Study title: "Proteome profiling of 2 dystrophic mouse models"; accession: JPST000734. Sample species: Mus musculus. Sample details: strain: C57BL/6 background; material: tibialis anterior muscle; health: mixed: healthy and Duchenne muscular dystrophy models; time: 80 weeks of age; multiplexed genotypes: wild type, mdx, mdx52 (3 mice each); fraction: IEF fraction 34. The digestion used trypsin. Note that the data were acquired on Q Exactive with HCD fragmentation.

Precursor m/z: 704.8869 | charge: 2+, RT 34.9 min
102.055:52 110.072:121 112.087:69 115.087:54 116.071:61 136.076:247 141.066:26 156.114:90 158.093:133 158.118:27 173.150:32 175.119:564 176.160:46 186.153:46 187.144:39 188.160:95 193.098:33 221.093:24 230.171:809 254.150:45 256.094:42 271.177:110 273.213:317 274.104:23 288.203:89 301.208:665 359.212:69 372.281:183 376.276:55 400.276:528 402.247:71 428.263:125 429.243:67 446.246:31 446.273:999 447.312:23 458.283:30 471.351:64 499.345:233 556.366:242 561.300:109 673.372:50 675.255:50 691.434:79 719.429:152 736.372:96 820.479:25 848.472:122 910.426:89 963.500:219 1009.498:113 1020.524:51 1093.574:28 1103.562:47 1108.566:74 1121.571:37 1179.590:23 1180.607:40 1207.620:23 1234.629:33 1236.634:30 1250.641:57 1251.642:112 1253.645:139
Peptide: (+229.16)-AVVGYEDGTIR (prob. 0.99)
Modified residues: a TMT 6/10/11-plex tag on the N-terminus | Formula: C59[13C]4H102N15[15N]O20 | Monoisotopic mass: 1407.7561 Da | Backbone bonds with an ion: 10 of 10 | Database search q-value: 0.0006
Peaks accounted for: [(175.119, "y1"), (288.203, "y2"), (446.273, "y4"), (561.300, "y5"), (910.426, "y8"), (1009.498, "y9"), (1108.566, "y10"), (301.208, "b1"), (400.276, "b2"), (499.345, "b3"), (556.366, "b4"), (719.429, "b5"), (848.472, "b6"), (963.500, "b7"), (1020.524, "b8"), (1121.571, "b9"), (158.093, "y1-NH3"), (271.177, "y2-NH3"), (428.263, "y4-H2O"), (429.243, "y4-NH3"), (1103.562, "b9-H2O"), (273.213, "a1"), (372.281, "a2"), (471.351, "a3"), (691.434, "a5"), (820.479, "a6"), (1093.574, "a9"), (193.098, "internal-GY-CO"), (221.093, "internal-GY"), (256.094, "internal-DGT-H2O"), (274.104, "internal-DGT"), (102.055, "imm E"), (112.087, "imm R-NH3"), (136.076, "imm Y"), (230.171, "whole tag")]